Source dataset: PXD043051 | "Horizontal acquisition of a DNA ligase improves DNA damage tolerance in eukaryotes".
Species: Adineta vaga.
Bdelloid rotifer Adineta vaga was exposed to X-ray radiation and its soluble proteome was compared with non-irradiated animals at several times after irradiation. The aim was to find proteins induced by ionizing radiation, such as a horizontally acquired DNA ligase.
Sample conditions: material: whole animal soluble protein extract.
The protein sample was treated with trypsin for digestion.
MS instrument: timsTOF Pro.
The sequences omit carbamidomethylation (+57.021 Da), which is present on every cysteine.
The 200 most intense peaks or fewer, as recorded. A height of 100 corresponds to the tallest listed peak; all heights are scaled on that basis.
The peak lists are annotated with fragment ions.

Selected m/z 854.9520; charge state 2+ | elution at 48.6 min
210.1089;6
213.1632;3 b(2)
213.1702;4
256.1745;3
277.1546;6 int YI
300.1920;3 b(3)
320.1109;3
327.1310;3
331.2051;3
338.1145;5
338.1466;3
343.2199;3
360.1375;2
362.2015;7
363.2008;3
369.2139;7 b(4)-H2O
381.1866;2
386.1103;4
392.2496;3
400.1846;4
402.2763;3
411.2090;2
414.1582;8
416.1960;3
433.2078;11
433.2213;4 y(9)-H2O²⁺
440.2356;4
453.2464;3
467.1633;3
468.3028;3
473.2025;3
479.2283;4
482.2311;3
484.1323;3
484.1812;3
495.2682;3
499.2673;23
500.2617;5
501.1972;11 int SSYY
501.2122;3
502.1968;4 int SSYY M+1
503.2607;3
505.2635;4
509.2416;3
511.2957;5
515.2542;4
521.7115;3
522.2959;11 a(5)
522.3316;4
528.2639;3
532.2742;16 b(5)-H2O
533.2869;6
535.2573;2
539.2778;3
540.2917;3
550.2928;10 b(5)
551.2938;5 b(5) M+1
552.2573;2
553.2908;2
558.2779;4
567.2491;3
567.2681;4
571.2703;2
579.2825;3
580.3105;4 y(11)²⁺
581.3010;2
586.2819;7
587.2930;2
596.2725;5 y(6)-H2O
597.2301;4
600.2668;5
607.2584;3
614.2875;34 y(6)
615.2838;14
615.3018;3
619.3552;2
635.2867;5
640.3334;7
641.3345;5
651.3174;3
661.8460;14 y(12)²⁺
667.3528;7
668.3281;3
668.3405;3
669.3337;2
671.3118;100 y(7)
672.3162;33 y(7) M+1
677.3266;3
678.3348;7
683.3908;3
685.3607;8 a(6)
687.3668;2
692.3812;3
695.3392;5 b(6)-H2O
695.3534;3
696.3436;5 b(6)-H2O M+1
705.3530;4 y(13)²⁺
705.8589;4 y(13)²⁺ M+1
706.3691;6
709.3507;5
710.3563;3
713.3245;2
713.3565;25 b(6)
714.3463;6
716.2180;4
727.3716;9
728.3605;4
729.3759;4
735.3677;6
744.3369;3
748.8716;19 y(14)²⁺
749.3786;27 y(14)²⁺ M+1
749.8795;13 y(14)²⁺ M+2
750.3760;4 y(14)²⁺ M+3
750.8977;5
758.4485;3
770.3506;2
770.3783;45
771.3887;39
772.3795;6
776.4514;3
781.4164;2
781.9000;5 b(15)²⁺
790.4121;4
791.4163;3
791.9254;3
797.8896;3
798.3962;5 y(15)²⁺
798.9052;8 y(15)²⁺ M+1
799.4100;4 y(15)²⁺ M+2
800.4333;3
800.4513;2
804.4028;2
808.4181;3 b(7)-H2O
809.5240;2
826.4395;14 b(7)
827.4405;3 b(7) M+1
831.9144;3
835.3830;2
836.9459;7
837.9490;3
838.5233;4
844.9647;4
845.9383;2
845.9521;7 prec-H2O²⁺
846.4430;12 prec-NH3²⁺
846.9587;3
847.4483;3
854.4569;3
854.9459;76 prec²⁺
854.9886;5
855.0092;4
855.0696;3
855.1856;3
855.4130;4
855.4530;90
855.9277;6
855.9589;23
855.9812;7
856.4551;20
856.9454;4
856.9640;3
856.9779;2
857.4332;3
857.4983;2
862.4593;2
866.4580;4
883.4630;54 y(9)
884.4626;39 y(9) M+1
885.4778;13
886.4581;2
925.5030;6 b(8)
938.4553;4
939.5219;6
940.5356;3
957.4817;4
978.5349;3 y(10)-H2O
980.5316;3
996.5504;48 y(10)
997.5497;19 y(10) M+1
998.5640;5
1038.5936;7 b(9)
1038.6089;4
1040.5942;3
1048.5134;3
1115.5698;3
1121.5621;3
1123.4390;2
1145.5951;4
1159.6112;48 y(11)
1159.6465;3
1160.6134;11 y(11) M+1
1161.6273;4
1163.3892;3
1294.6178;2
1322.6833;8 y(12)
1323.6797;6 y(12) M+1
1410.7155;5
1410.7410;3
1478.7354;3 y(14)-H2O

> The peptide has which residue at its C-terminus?
K = lysine.

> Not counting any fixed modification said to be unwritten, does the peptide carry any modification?
Negative.

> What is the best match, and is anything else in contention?
LVSSYYIVLGEHGSGK, probability 0.99

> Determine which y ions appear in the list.
y6, y7, y9, y10, y11, y12, y13, y14 and y15.

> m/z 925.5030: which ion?
What appears at m/z 925.5030 is b(8), namely the first 8 residues (LVSSYYIV), charge 1+.

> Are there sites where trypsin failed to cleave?
It has none.

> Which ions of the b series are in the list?
b2, b3, b5, b6, b7, b8, b9 and b15.